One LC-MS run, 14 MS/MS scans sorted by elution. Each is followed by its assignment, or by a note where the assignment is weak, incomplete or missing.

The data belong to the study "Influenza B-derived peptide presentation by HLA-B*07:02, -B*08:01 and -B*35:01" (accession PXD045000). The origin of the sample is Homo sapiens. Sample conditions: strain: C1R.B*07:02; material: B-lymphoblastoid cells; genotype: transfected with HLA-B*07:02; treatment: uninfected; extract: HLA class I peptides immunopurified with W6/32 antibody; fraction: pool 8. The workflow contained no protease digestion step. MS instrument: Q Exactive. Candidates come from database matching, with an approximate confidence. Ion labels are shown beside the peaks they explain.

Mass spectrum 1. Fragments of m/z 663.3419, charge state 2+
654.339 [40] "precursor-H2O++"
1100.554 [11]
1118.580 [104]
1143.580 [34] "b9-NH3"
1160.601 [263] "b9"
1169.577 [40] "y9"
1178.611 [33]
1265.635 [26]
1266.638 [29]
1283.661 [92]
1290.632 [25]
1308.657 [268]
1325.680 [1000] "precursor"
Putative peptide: RPHEERQARF
Chance of being right: 60%
Not ruled out: another sequence or form 40%

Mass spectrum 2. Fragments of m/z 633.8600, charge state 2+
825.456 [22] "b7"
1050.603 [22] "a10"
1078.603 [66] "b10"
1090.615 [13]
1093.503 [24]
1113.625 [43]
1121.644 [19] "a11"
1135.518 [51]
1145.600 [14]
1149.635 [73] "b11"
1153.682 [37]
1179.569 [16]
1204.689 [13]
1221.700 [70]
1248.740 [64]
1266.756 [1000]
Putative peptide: KPREEGKGPVAV
Chance of being right: 90%
Organism: Homo sapiens

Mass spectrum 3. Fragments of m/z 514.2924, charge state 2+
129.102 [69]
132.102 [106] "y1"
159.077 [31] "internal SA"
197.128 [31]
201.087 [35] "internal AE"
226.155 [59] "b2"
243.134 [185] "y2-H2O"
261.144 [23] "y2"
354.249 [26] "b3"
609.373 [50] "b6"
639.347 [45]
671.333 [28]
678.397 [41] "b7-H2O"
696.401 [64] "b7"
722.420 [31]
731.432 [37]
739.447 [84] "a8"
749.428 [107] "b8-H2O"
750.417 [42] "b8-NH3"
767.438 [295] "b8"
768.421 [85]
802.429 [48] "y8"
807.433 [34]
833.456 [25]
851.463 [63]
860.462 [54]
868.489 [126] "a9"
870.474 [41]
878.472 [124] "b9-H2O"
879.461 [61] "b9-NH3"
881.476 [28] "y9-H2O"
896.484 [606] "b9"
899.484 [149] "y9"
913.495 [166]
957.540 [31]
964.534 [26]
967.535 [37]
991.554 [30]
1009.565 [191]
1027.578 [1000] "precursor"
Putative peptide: KPKGPTSAEL
Chance of being right: 99%
Organism: Homo sapiens

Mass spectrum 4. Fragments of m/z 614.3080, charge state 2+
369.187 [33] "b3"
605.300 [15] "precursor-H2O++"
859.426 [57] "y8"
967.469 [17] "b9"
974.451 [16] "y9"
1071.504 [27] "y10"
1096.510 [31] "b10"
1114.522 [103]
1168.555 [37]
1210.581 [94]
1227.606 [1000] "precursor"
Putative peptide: RPDNRAGAEEL
Chance of being right: 90%
Organism: Homo sapiens

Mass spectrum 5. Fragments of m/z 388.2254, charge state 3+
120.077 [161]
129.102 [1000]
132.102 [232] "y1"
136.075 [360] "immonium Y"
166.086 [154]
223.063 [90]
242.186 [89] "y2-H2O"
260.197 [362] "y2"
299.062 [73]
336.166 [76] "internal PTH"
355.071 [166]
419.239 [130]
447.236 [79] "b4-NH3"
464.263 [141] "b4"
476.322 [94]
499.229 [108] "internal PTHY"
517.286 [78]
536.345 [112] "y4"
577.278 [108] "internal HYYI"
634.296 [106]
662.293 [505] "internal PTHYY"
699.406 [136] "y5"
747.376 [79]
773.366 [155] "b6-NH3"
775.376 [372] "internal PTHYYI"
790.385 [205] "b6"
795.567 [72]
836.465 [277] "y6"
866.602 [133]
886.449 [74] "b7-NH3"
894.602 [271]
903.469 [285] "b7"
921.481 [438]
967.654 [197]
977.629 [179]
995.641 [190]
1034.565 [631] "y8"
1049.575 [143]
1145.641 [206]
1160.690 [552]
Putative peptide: KPTHYYIKI
Chance of being right: 99%
Organism: Homo sapiens

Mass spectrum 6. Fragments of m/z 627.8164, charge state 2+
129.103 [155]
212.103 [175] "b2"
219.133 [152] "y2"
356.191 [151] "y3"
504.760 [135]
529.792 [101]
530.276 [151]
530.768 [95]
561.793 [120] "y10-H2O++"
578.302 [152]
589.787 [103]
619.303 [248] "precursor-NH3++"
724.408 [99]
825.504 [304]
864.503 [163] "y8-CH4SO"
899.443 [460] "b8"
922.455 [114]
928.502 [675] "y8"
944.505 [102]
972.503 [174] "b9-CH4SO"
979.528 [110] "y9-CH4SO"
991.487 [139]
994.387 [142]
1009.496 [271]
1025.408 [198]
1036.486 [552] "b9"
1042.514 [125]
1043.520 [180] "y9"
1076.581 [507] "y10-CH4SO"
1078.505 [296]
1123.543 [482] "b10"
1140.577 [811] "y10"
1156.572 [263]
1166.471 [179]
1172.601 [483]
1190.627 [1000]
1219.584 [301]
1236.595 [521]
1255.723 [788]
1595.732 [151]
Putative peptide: NPDGVRIM[Oxidation]HSL
Chance of being right: 99%
Organism: Homo sapiens

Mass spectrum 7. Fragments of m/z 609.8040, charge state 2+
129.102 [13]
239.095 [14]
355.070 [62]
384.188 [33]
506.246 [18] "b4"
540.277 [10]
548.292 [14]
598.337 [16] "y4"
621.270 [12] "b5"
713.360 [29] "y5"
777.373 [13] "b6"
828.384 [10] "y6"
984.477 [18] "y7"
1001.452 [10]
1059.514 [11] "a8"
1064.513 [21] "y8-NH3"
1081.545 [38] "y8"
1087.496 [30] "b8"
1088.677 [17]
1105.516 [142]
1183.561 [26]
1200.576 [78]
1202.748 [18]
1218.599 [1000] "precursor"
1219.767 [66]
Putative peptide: HPRDDRYFL
Chance of being right: 90%
Organism: Homo sapiens

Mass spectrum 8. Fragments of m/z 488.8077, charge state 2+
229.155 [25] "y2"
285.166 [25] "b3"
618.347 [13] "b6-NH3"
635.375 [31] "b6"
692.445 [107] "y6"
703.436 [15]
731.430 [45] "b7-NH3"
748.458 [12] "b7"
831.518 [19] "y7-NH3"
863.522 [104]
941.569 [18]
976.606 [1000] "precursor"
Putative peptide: GARPPRLPL
Chance of being right: 90%
Organism: Homo sapiens

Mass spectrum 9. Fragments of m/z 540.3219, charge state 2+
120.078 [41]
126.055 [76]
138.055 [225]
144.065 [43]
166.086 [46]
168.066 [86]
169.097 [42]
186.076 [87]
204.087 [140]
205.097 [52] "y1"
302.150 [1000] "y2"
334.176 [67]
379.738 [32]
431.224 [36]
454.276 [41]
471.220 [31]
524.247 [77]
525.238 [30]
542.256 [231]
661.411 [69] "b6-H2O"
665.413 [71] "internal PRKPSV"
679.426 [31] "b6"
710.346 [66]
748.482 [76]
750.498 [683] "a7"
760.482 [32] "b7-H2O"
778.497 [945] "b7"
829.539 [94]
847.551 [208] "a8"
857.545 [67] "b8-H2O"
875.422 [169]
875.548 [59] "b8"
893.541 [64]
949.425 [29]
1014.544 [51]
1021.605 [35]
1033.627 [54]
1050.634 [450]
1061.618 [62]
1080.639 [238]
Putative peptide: LPRKPSVPW
Chance of being right: 90%
Organism: Homo sapiens

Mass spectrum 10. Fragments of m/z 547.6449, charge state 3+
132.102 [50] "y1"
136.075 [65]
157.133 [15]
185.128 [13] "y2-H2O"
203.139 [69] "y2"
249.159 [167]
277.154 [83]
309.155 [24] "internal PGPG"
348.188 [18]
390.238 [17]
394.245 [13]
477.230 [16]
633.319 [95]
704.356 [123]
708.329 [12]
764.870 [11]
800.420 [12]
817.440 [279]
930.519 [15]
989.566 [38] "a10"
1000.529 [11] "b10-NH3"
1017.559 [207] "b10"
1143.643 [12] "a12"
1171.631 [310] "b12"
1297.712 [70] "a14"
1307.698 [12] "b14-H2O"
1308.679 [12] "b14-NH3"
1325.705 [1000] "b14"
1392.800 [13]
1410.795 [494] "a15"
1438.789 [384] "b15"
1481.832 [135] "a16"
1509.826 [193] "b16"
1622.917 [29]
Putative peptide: RPRTSPPGPAPGPGLAL
Chance of being right: 90%
Organism: Homo sapiens

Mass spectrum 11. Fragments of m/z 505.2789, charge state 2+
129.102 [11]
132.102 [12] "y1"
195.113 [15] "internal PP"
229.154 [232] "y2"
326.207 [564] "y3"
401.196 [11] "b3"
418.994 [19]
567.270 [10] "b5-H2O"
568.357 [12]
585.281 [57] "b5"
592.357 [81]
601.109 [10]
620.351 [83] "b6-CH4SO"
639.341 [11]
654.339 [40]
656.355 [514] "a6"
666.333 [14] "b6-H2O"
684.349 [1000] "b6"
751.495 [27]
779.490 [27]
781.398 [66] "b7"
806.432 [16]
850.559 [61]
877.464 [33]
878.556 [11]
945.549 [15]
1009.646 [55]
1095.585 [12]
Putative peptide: M[Oxidation]PRPSVPPL
Chance of being right: 99%
Organism: Homo sapiens

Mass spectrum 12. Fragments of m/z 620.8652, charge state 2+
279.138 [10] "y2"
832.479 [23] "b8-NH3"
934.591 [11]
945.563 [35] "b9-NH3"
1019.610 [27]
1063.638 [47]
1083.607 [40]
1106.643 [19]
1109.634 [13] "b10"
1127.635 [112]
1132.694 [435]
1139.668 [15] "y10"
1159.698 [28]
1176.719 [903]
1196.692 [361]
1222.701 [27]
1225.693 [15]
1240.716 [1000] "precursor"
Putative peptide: TPRRPAGLLM[Oxidation]L
Chance of being right: 90%
Organism: Homo sapiens

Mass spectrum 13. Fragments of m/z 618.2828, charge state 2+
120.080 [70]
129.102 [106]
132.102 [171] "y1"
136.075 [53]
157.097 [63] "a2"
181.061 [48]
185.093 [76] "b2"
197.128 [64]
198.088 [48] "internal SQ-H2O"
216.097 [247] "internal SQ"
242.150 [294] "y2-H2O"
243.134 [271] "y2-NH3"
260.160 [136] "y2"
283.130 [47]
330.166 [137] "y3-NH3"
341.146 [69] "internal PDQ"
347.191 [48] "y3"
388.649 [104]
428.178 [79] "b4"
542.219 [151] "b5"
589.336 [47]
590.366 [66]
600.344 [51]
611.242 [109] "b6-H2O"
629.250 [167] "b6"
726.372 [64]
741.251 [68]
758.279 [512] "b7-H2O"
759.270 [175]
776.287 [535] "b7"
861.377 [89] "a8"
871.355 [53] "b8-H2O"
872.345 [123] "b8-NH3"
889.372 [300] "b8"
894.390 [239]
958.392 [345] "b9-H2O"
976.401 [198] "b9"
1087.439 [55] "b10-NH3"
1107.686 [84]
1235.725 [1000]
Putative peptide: SPDQNSM[Oxidation]LSQL
Chance of being right: 98%
Organism: Homo sapiens

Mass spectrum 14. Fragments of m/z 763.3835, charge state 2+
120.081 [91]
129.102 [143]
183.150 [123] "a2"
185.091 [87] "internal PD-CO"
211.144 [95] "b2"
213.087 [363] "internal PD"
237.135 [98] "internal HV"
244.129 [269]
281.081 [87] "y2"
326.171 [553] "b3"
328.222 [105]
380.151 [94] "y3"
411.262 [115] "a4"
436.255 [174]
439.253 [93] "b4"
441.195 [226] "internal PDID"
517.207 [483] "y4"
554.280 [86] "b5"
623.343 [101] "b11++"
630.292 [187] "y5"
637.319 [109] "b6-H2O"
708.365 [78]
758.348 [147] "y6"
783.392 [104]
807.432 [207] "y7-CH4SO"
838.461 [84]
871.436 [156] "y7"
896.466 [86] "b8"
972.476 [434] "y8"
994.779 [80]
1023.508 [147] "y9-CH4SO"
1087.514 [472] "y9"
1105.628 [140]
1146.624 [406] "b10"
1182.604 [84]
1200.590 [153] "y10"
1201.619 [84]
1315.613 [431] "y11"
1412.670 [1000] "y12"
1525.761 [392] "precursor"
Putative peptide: LPDIDTLQIHVM[Oxidation]D
Chance of being right: 99%
Organism: Homo sapiens